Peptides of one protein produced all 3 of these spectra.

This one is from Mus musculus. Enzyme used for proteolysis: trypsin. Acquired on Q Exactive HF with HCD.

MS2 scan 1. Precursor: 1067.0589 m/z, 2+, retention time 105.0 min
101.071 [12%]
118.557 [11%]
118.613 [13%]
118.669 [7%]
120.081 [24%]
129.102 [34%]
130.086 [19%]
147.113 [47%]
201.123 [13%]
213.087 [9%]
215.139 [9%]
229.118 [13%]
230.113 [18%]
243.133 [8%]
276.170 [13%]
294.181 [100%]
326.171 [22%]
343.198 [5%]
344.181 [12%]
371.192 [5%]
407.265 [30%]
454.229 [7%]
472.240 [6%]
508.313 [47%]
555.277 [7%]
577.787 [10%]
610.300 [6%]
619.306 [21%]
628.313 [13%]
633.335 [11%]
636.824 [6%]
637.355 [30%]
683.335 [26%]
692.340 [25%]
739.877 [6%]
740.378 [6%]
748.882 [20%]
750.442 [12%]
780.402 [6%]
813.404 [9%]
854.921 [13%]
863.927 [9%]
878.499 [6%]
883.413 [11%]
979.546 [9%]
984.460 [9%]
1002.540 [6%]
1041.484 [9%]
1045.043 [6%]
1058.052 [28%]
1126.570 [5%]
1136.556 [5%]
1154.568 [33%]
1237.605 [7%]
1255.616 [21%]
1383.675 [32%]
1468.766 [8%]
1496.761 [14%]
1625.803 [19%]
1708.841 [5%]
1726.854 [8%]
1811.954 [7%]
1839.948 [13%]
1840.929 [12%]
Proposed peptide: EVFTRFCTGLTQIETLFK (very high)
Annotation: 294.181 is y2, 508.313 is y4, 147.113 is y1, 129.102 is y1-H2O, 1154.568 is b10, 1383.675 is b12, 637.355 is y5, 407.265 is y3, 1058.052 is p-H2O^2+, 683.335 is b12-H2O^2+, 692.340 is b12^2+, 120.081 is Imm-F, 326.171 is internal IET-H2O, 619.306 is b11-H2O^2+, 1255.616 is b11, 748.882 is b13^2+, 130.086 is y1-NH3, 1625.803 is b14, 230.113 is internal TQ, 1496.761 is b13, 276.170 is y2-H2O, 229.118 is b2, 201.123 is a2, 854.921 is b15-H2O^2+, 628.313 is b11^2+, 750.442 is y6, 344.181 is internal IET, 101.071 is Imm-Q, 633.335 is b5, 883.413 is b7, 577.787 is b10^2+, 1041.484 is b9, 984.460 is b8, 863.927 is b15^2+, 215.139 is internal LT, 813.404 is b14^2+, 979.546 is y8, 1726.854 is b15, 1468.766 is a13, 243.133 is internal IE, 1237.605 is b11-H2O, 1002.540 is y17^2+, 740.378 is b13-H2O^2+ 13C, 739.877 is b13-H2O^2+, 472.240 is internal TQIE, 780.402 is b6, 878.499 is y7, 1126.570 is a10, 343.198 is internal LTQ, 1708.841 is b15-H2O, 371.192 is internal QIE, 1136.556 is b10-H2O

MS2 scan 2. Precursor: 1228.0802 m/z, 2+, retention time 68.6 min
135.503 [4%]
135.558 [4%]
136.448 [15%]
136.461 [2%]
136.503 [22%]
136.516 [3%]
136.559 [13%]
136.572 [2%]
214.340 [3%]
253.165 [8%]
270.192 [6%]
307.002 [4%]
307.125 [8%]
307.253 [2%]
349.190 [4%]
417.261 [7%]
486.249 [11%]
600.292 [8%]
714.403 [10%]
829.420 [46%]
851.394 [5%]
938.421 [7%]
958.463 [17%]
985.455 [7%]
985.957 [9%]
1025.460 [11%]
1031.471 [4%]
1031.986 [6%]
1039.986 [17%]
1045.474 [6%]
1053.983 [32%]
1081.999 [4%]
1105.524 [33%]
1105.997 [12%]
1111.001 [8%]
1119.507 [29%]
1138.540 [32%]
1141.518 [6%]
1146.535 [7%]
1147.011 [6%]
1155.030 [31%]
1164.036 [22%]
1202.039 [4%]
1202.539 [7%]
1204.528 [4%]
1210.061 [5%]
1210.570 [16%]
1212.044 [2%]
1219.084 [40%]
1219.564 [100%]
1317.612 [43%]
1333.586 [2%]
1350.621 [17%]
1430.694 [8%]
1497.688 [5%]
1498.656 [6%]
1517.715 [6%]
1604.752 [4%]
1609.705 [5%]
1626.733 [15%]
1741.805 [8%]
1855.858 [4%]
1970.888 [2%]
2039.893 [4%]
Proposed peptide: LRFPAEDEFPDLSSHNNHMAK (very high)
Annotation: 1219.564 is p-NH3^2+, 829.420 is b7, 1317.612 is b11, 1105.524 is b9, 1138.540 is y10, 1053.983 is b18^2+, 1155.030 is b20^2+, 1119.507 is b19^2+, 958.463 is b8, 1350.621 is y12, 1626.733 is y14, 1025.460 is y9, 486.249 is y4, 985.957 is b17^2+ 13C, 1741.805 is b15, 1111.001 is b19-NH3^2+, 600.292 is y5, 253.165 is b2-NH3, 1430.694 is b12, 417.261 is b3, 938.421 is y8, 985.455 is b17^2+, 1045.474 is b18-NH3^2+, 270.192 is b2, 1517.715 is b13, 1497.688 is y13, 851.394 is y7, 1609.705 is y14-NH3, 349.190 is y3, 1855.858 is b16, 1604.752 is b14, 1333.586 is y12-NH3

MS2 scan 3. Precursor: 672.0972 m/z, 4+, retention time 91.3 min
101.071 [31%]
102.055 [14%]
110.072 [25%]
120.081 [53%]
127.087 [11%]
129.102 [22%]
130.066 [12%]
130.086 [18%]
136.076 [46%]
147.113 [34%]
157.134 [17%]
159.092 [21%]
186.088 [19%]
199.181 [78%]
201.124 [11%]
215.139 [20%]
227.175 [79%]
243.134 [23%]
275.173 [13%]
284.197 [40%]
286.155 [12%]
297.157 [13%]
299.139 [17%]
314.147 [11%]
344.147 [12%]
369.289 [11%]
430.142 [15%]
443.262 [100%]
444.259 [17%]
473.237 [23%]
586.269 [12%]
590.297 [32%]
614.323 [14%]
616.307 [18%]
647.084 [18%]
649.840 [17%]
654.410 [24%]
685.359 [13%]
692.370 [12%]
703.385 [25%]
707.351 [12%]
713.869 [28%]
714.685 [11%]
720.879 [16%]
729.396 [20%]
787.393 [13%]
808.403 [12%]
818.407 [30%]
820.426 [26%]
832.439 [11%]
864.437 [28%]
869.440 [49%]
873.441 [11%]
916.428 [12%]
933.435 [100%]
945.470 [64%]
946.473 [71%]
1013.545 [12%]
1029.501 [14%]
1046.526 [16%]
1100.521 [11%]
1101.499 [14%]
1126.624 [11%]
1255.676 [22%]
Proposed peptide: LLIEMEQRLEQGQAIDDLM[Oxidation]PAQK (very high)
Annotation: 933.435 is y8, 443.262 is y4, 227.175 is b2, 199.181 is a2, 869.440 is y8-CH4SO, 147.113 is y1, 590.297 is y5, 101.071 is Imm-Q, 818.407 is y7, 820.426 is b14^2+, 703.385 is y6, 243.134 is internal IE, 129.102 is y1-H2O, 1255.676 is b10, 215.139 is internal IE-CO, 186.088 is internal QG, 130.086 is y1-NH3, 1046.526 is y9, 720.879 is b12^2+, 1029.501 is y9-NH3, 102.055 is Imm-E, 297.157 is internal PAQ, 275.173 is y2, 344.147 is internal IDD, 1013.545 is b8, 692.370 is b11^2+, 1126.624 is b9, 1100.521 is y10-NH3, 314.147 is internal QGQ

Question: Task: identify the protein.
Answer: Creatine kinase B-type (Ckb, Q04447).

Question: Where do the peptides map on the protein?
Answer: LRFPAEDEFPDLSSHNNHMAK (12-32), EVFTRFCTGLTQIETLFK (248-265), LLIEMEQRLEQGQAIDDLMPAQK (359-381).

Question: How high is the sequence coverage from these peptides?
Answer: Coverage by residue: 62 of 381 (16%).